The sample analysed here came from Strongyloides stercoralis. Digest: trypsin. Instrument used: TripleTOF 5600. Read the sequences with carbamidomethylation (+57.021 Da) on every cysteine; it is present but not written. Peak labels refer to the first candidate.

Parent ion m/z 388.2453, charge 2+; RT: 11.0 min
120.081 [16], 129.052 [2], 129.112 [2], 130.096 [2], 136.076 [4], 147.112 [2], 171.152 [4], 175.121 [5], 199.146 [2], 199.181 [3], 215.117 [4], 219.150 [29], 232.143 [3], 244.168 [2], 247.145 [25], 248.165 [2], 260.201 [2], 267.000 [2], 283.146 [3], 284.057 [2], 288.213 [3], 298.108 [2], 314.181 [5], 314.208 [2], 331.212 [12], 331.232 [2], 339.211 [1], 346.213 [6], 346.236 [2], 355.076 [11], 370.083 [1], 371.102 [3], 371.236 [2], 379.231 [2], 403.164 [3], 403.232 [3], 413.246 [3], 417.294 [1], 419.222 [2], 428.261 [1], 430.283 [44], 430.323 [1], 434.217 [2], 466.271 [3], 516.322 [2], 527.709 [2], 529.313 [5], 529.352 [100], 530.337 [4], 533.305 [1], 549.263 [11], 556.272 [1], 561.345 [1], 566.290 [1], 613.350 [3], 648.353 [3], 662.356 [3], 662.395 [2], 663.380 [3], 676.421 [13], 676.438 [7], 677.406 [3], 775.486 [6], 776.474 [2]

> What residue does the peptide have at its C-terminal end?
That is arginine (R).

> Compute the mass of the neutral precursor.
774.476 Da, calculated as (m/z − 1.00728) × 2.

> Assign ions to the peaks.
175.121: y1 | 232.143: y2 | 331.212: y3 | 430.283: y4 | 529.352: y5 | 676.421: y6 | 247.145: b2 | 346.213: b3 | 215.117: y2-NH3 | 314.181: y3-NH3 | 413.246: y4-NH3 | 219.150: a2 | 775.486: precursor | 171.152: VV-CO internal | 199.146: VV internal | 120.081: imm. F

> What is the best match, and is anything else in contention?
VFVVVGR
Estimated probability: 99%
Runners-up: none

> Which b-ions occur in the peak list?
b2 and b3.